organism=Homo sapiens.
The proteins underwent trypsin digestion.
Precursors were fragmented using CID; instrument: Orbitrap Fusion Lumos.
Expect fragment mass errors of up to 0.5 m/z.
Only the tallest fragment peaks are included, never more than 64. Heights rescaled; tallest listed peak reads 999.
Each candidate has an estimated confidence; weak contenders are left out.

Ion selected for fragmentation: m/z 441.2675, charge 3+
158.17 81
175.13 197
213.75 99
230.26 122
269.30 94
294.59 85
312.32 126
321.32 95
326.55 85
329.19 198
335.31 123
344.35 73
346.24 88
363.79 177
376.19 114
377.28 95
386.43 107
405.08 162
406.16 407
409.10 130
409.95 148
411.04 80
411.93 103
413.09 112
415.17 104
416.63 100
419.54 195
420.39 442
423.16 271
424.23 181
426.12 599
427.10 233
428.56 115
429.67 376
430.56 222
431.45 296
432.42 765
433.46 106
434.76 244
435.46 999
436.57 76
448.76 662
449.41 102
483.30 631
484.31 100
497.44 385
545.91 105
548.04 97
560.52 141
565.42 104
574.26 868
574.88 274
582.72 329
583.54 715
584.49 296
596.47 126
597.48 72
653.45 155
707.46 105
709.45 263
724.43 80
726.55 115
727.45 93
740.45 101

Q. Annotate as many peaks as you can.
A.
- y1, 175.13
- y3, 329.19
- y4, 426.12
- y7, 653.45
- y8, 740.45
- b4^2, 335.31
- b5, 726.55
- b5^2, 363.79
- b7^2, 448.76
- b8^2, 497.44
- b9^2, 545.91
- b10^2, 574.26
- y9^2 or b6^2, 420.39
- y5 or b2, 483.30
- b3-17 or b10-18^2, 565.42
- precursor-18^3, 435.46
- y4 iso1, 427.10

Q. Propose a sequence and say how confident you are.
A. (tmt)-RPVSGLGPPGR
Posterior probability: 99%